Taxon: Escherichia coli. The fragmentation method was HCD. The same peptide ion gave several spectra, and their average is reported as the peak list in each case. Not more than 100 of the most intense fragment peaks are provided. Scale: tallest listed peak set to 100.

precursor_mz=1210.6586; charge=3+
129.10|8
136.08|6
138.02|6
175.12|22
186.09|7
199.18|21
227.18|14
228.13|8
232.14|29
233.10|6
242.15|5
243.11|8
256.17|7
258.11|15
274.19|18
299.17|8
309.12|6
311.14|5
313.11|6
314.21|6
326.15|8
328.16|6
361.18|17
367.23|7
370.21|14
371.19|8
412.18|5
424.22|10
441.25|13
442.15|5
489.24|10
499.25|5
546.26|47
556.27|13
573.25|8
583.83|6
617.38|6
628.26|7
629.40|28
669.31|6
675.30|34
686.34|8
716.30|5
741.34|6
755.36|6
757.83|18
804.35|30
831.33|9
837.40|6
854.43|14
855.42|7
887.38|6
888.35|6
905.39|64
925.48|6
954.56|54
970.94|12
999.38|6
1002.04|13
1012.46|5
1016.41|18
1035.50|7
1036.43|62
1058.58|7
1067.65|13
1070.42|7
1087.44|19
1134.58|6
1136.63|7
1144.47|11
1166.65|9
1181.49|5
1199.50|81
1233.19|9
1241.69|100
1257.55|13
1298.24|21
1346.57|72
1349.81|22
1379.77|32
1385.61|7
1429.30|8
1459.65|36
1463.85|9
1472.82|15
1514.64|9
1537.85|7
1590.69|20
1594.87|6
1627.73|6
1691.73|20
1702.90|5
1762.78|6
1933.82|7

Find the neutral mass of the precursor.
Applying (m/z − 1.00728) × 3 yields 3628.954 Da.

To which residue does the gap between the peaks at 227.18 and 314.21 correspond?
The spacing of 87.03 matches serine (S), whose residue mass is 87.03.

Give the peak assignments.
imm Y at 136.08, y1 at 175.12, a2 at 199.18, b2 at 227.18, y2 at 274.19, b3 at 314.21, PLGV internal at 367.23, PLGVIH internal at 617.38, y5 at 629.40, b6-NH3 at 669.31, b6 at 686.34, b7-H2O at 755.36, b8-H2O at 854.43, b8-H2O iso1 at 855.42, y8 at 954.56, y17++ at 1002.04, b9 at 1035.50, y18++ at 1058.58, y9 at 1067.65, y20++ at 1136.63, y22-NH3++ at 1233.19, y22++ at 1241.69, y23++ at 1298.24, y12 at 1349.81, y24++ at 1379.77, y25++ at 1429.30, y13 at 1463.85, y26++ at 1472.82

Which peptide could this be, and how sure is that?
ILSENESVYIPLGVIHC(cam)LENPGKIPLDLIEVR
Est. probability: 99%